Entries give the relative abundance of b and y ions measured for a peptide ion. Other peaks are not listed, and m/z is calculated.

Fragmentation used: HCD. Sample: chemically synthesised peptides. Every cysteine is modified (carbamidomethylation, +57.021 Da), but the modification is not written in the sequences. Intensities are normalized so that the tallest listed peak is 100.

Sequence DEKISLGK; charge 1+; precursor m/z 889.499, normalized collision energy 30
373.172/11% (b3)
404.250/100% (y4)
486.256/45% (b4)
517.334/45% (y5)
573.288/46% (b5)
645.429/33% (y6)
686.372/65% (b6)
743.393/19% (b7)
774.472/38% (y7)

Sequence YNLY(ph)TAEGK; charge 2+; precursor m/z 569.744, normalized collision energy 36
147.113/18% (y1)
204.134/96% (y2)
278.114/100% (b2)
333.177/47% (y3)
391.198/9% (b3)
404.214/54% (y4)
431.191/11% (y7(2+))
505.262/86% (y5)
634.227/2% (b4)
748.291/90% (y6)
861.375/70% (y7)
975.418/26% (y8)

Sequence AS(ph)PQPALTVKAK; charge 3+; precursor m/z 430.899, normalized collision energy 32
147.113/19% (y1)
218.150/23% (y2)
223.160/4% (y4(2+))
239.043/11% (b2)
273.684/10% (y5(2+))
330.226/5% (y6(2+))
346.245/45% (y3)
414.271/52% (y8(2+))
445.313/43% (y4)
546.361/100% (y5)
659.445/63% (y6)
730.482/25% (y7)
827.535/77% (y8)
955.594/5% (y9)

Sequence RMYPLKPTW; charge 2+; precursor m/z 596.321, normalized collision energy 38
205.097/16% (y1)
288.149/5% (b2)
306.145/31% (y2)
403.198/27% (y3)
443.752/13% (b7(2+))
451.212/18% (b3)
494.276/3% (b8(2+))
548.265/3% (b4)
661.349/39% (b5)
789.444/100% (b6)

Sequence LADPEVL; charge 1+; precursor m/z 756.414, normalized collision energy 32
132.102/7% (y1)
185.128/10% (b2)
231.170/21% (y2)
300.155/45% (b3)
360.213/5% (y3)
397.208/13% (b4)
457.266/100% (y4)
526.251/58% (b5)
572.293/8% (y5)
625.319/56% (b6)